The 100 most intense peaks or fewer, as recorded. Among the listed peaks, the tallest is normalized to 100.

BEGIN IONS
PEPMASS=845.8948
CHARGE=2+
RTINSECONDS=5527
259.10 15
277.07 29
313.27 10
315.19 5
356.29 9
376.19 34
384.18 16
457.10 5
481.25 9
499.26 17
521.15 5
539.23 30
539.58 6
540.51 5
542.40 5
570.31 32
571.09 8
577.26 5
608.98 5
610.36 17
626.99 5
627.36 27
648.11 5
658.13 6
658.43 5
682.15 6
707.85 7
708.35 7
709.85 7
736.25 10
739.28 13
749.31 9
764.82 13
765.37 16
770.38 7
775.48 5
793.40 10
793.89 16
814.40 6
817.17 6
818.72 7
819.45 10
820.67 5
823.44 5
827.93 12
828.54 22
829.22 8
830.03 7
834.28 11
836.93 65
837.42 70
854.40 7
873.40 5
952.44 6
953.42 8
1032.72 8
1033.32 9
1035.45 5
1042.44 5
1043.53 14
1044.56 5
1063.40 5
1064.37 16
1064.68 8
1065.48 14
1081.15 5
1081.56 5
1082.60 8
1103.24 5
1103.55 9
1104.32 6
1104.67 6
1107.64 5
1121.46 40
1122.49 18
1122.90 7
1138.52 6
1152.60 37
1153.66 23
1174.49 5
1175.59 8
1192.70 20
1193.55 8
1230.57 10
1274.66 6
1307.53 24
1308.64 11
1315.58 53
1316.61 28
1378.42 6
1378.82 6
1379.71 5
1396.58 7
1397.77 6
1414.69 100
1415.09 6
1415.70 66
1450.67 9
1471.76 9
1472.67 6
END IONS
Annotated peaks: y4 at 277.07 | y5 +V at 376.19 | y6 +Y at 539.23 | y7 +A at 610.36 | y8 +E at 739.28 | y9 +D at 854.40 | y11 +PL at 1064.37 | y12 +G at 1121.46 | y14 +DA at 1307.53 | b4 at 313.27 | b5 +A at 384.18 | b6 +D at 499.26 | b7 +A at 570.31 | b8 +G at 627.36 | b11 +PLD at 952.44 | b12 +E at 1081.56 | b13 +A at 1152.60 | b14 +Y at 1315.58 | b15 +V at 1414.69 | b16 +G at 1471.76 | y4-H2O at 259.10 | y6-H2O at 521.15 | y12-H2O at 1103.55 | y13-H2O at 1174.49 | b6-H2O at 481.25 | b10-H2O at 819.45 | b12-H2O at 1063.40 | b15-H2O at 1396.58 | a5 at 356.29 | a7 at 542.40 | precursor-H2O++ at 836.93 | y12 isotope at 1122.49 | b13 isotope at 1153.66 | y14 isotope at 1308.64 | b14 isotope at 1316.61 | b15-H2O isotope at 1397.77 | b16 isotope at 1472.67
Plausible peptides:
#1 GLAAADAGPLDEAYVGGGS (99%)
Mods: none; Chemical formula: C72H111N19O28; Monoisotopic mass: 1689.7846 Da; Intensity explained: 55%; Cleavages seen: 12 of 18; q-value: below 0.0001; Species: Prymnesium parvum; Precursor neutral mass: 1689.775 Da

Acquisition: The sample material stems from Prymnesium parvum. Sample conditions: strain: 12B1; material: lyophilized cell pellet; extract: tryptic peptides (urea/SDS lysate). Protease for the digest: trypsin. Acquisition details: instrument Orbitrap Fusion, fragmentation CID. MS2 resolution: low (0.5 m/z tolerance).